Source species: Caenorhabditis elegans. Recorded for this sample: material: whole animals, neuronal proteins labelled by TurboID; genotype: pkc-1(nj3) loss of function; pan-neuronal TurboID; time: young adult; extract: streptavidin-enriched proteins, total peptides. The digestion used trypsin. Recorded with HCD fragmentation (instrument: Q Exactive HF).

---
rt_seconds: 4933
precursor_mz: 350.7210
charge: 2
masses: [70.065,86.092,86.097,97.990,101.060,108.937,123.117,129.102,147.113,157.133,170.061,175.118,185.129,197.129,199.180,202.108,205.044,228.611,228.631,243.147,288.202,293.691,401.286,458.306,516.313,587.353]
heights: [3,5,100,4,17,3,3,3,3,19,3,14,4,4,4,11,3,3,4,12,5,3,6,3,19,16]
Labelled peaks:
ion	m/z
immonium L/I	86.097
y1-H2O	129.102
y1	147.113
a2	157.133
b2	185.129
y5	516.313
y6	587.353
ID: LAALNAK (confidence 80%)
Observed mass: 699.427 Da